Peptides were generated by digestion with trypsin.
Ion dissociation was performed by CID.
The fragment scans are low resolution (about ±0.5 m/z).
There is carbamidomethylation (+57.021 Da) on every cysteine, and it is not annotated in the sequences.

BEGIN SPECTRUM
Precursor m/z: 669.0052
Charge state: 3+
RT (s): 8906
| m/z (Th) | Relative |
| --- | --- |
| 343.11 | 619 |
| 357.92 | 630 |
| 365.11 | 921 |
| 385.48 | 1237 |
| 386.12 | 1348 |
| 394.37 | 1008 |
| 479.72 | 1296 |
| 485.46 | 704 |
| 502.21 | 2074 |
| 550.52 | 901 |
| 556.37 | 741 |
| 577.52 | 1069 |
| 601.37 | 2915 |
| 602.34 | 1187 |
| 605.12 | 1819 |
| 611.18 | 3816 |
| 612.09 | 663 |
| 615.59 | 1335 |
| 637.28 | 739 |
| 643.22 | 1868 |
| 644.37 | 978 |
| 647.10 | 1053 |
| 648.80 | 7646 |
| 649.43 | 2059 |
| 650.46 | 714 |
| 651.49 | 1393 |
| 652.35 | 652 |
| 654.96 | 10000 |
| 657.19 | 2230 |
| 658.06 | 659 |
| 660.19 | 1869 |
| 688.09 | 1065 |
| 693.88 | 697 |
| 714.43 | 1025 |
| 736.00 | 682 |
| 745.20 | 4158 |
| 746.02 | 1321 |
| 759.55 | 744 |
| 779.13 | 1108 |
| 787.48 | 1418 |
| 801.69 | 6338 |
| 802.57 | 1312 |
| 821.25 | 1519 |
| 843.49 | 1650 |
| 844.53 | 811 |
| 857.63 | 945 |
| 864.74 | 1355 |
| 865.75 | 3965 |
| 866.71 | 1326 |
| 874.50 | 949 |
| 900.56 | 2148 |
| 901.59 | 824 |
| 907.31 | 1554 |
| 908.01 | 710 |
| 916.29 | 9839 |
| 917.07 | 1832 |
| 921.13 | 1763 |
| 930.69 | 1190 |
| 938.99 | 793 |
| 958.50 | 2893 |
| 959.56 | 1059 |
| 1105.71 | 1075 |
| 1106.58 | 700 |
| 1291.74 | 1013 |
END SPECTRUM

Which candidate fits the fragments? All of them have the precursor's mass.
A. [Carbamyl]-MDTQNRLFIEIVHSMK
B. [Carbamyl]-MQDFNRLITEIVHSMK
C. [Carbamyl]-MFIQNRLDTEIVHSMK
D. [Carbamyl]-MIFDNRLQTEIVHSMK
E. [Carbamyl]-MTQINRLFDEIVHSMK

[Carbamyl]-MTQINRLFDEIVHSMK, choice E. Ion types: b and y; matched: 10 for A, 10 for B, 10 for C, 11 for D and 20 for E.

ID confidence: very likely, 85%
Peak labels:
357.92,y6^2
365.11,y3
386.12,b3-H2O
394.37,b6^2
479.72,y8^2
502.21,y4
577.52,y14^3
601.37,y5
602.34,y5+i
611.18,y15^3
637.28,b10-H2O^2
688.09,y11^2
693.88,b11-H2O^2
714.43,y6
736.00,y12-H2O^2
745.20,y12^2
787.48,b6
801.69,y13^2
821.25,b13^2
843.49,y7
844.53,y7+i
864.74,b14^2
865.75,y14^2
900.56,b7
901.59,b7+i
916.29,y15^2
921.13,b15-H2O^2
958.50,y8
959.56,y8+i
1105.71,y9
1106.58,y9+i
1291.74,b10